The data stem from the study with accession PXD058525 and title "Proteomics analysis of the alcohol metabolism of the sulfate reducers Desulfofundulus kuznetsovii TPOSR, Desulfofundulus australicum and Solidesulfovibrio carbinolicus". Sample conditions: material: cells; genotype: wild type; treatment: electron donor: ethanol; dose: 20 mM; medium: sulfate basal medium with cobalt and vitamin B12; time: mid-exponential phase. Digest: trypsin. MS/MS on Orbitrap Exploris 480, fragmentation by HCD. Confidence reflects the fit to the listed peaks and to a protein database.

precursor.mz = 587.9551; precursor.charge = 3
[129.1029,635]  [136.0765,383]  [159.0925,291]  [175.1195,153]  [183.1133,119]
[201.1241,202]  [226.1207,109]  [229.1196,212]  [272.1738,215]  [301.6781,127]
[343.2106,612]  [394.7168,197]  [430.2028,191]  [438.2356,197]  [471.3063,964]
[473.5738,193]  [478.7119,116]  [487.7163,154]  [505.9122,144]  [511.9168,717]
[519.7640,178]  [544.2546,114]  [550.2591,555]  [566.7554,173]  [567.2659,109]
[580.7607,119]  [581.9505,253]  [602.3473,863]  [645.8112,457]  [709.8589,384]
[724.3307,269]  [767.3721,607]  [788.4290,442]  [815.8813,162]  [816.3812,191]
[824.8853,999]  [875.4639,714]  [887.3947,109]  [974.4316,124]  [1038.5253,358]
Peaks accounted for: 175.1195 (y1 +R); 272.1738 (y2 +P); 343.2106 (y3 +A); 471.3063 (y4 +K); 602.3473 (y5 +M); 301.6781 (y5^2); 788.4290 (y6 +W); 394.7168 (y6^2); 875.4639 (y7 +S); 438.2356 (y7^2); 1038.5253 (y8 +Y); 519.7640 (y8^2); 645.8112 (y10^2 +DH); 709.8589 (y11^2 +K); 473.5738 (y11^3); 767.3721 (y12^2 +D); 511.9168 (y12^3); 824.8853 (y13^2 +D); 550.2591 (y13^3); 229.1196 (b2 +LD); 724.3307 (b6); 887.3947 (b7 +Y); 974.4316 (b8 +S); 487.7163 (b8^2); 580.7607 (b9^2 +W); 815.8813 (y13-H2O^2); 478.7119 (b8-H2O^2); 201.1241 (a2); 581.9505 (parent-H2O^3); 544.2546 (int(KDHY)); 136.0765 (immonium Y); 159.0925 (immonium W); 816.3812 (y13-H2O^2 M+1)
Top candidate: LDDKDHYSWMKAPR
Confidence in the match: 99%
PTMs: none | Molecular formula: C78H116N22O23S | Theoretical neutral mass: 1760.8304 Da | Mass error: +7.4 ppm | Matched intensity: 89% | Bond coverage: 12 of 13 | From protein: Periplasmic [NiFe] hydrogenase large subunit (C3Y92_13770, A0A4V0YR16) | Measured neutral mass: 1760.843 Da